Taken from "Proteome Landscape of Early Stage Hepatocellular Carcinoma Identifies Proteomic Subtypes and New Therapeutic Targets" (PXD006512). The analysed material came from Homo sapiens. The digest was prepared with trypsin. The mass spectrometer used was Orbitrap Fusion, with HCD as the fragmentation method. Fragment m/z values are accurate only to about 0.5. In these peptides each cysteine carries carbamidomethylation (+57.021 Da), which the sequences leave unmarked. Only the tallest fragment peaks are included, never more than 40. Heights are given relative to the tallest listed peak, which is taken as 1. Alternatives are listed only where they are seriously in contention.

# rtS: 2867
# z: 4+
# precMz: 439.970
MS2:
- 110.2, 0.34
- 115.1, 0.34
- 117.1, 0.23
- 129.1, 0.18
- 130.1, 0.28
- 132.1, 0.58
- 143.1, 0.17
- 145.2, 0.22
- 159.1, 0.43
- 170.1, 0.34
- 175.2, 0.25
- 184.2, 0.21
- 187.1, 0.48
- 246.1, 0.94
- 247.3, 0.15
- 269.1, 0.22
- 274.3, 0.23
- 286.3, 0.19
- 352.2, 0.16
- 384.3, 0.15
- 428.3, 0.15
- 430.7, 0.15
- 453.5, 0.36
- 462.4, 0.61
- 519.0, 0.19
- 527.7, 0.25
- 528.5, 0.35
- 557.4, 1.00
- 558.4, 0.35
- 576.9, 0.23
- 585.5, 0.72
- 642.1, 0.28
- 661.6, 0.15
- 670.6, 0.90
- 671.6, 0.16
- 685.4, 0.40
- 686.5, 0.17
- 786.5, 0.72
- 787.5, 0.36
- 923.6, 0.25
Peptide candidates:
- SWGSGLDMHTKPWVR [very high]
Chemical formula: C79H117N23O21S
Share of listed intensity explained: 62%
Cleavages seen: 10 of 14
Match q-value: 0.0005
Measured neutral mass: 1755.851 Da
Residues the ladder does not order: S1-S4, P12-W13
Peak identities:
110.2 H immonium
159.1 W immonium
175.2 y1
246.1 a2
274.3 y2
352.2 b7^2
428.3 y10^3
462.4 y7^2
519.0 y8-H2O^2
557.4 y4
558.4 y4 M+1
585.5 y9^2
642.1 y10^2
661.6 y11-H2O^2
670.6 y11^2
685.4 y5
686.5 y5 M+1
786.5 y6
787.5 y6 M+1
923.6 y7